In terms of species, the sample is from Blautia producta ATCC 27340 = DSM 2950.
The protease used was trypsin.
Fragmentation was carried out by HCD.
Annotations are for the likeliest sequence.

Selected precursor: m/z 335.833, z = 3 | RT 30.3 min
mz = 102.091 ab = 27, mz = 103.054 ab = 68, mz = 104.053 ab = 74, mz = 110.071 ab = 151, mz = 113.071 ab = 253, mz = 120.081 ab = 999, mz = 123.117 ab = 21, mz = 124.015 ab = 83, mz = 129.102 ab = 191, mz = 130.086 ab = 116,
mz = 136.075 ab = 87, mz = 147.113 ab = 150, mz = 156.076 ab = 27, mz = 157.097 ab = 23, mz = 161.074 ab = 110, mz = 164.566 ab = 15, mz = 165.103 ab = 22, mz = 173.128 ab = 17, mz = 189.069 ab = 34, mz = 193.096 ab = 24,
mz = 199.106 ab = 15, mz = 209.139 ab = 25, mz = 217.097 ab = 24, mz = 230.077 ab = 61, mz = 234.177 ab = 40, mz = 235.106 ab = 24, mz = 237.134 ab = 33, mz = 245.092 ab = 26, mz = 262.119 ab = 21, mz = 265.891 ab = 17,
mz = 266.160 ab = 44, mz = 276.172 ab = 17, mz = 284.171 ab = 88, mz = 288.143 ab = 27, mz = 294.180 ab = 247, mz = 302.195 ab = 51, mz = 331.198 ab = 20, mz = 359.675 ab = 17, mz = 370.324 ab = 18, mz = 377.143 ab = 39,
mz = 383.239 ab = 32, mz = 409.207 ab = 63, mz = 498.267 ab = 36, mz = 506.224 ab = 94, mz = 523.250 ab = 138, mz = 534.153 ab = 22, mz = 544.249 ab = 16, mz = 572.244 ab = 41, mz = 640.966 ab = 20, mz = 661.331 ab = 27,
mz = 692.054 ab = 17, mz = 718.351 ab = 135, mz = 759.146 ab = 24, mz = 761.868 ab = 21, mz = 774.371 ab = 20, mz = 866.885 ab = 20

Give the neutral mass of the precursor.
With 1.00728 as the proton mass, (m/z − 1.00728) × 3 = 1004.477 Da.

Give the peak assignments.
- 147.113: y1 +K
- 284.171: y2 +H
- 383.239: y3 +V
- 498.267: y4 +D
- 661.331: y5 +Y
- 718.351: y6 +G
- 359.675: y6^2
- 157.097: b2 +VG
- 130.086: y1-NH3
- 266.160: y2-H2O
- 129.102: a2
- 104.053: Imm-M
- 110.071: Imm-H
- 136.075: Imm-Y

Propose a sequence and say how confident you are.
VGMGYDVHK
Estimated confidence: almost certain, 99%

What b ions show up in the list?
b2.

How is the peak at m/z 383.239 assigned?
That's y3 at m/z 383.239, in other words the last 3 residues (VHK), charge 1+.